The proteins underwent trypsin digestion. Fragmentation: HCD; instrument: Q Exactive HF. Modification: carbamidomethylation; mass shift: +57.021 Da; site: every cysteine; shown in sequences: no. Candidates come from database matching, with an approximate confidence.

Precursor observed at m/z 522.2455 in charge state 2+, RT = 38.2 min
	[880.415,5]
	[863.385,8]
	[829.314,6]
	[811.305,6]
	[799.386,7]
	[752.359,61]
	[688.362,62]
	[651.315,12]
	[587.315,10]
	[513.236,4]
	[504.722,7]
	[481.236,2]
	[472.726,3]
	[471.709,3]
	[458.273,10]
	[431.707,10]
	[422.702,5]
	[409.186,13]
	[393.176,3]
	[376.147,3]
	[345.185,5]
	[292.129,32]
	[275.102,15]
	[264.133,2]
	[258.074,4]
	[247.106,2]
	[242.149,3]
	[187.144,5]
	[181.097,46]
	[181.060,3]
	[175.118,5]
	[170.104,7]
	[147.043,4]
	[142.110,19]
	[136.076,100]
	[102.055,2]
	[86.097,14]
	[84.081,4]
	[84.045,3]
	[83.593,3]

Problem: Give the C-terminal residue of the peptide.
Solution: Arginine, symbol R.

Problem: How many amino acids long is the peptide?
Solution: It contains 8 residues.

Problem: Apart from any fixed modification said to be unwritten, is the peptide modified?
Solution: Reportable modification: yes; oxidation on M7.

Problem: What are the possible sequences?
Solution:
  YQTELSM(ox)R | confident

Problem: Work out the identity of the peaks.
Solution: 175.118 (y1 +R); 409.186 (y3 +SM(ox)); 651.315 (y5 +EL); 752.359 (y6 +T); 880.415 (y7 +Q); 292.129 (b2 +YQ); 393.176 (b3 +T); 345.185 (y3-CH4SO); 458.273 (y4-CH4SO); 587.315 (y5-CH4SO); 688.362 (y6-CH4SO); 863.385 (y7-NH3); 431.707 (y7-H2O²⁺); 275.102 (b2-NH3); 376.147 (b3-NH3); 264.133 (a2); 513.236 (precursor-H2O²⁺); 84.045 (E-H2O immonium); 86.097 (L/I immonium); 102.055 (E immonium); 136.076 (Y immonium)

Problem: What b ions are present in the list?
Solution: b2 and b3.

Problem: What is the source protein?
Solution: Keratin, type I cuticular Ha4 (Krt34, Q9D646, Mus musculus), residues 145 to 152.

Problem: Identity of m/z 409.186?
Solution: Identity of m/z 409.186: y3 - the last 3 residues (SMR), charge 1+.